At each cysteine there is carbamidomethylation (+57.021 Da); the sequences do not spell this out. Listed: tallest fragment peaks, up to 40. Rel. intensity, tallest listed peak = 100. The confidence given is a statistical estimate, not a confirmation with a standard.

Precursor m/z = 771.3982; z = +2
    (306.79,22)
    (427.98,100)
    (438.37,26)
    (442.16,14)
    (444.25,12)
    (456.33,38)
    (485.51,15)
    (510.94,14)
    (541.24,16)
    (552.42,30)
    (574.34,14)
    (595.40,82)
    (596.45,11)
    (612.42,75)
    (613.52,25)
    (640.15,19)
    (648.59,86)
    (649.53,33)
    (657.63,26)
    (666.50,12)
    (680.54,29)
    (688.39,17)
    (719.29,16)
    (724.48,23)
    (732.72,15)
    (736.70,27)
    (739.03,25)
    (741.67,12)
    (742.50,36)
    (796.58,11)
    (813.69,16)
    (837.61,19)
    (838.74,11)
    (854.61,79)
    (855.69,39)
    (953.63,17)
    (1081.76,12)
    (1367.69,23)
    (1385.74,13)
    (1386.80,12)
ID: VEQSEDLEPALRR
Confidence in the match: 0.99
PTMs: none
Elemental formula: C64H108N20O24
Identified fragments: y7^2+ 427.98, b4 or y3 444.25, y8^2+ 485.51, y5-NH3 595.40, y5-NH3 isotope 596.45, y5 612.42, y5 isotope 613.52, y11-H2O^2+ 648.59, y11^2+ 657.63, b6 688.39, y6-NH3 724.48, y6 741.67, y7-NH3 837.61, y7-NH3 isotope 838.74, y7 854.61, y7 isotope 855.69, b12 1367.69

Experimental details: Protease used: trypsin. Instrument used: LTQ Orbitrap Velos. Fragment tolerance: 0.5 m/z.